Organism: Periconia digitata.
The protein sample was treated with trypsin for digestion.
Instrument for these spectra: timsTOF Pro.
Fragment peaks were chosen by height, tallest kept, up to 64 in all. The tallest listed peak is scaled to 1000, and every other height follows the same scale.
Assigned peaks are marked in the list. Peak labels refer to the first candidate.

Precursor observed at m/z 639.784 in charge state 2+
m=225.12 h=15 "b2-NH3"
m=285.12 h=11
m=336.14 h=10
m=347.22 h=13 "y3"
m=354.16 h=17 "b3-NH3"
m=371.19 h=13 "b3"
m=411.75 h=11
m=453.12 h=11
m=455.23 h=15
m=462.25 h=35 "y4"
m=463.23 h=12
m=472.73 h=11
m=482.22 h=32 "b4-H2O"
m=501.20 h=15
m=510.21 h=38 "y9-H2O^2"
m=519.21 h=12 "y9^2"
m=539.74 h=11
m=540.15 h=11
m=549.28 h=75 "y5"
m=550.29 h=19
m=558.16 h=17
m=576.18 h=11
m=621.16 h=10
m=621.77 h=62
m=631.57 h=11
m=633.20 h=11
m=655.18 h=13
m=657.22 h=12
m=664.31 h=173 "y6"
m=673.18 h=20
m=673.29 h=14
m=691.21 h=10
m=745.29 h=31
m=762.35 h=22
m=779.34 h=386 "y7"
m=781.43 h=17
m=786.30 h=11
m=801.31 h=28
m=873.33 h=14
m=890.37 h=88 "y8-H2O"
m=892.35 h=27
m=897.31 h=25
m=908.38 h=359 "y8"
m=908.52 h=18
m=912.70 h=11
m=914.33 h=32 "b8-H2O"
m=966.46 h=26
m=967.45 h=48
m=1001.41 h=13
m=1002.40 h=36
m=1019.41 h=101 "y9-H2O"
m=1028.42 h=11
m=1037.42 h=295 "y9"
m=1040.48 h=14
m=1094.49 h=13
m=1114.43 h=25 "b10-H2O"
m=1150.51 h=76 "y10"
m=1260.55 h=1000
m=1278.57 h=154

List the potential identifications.
QLEEDDSDLSK
Confidence: 0.99

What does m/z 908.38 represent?
m/z: 908.38 | Ion: y8 | Description: the last 8 residues (EDDSDLSK), charge 1+

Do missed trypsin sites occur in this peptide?
Missed cleavages: none.

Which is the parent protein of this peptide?
YAG7-like dimerisation domain-containing protein (PDIGIT_LOCUS4164, A0A9W4XGT7), residues 197 to 207.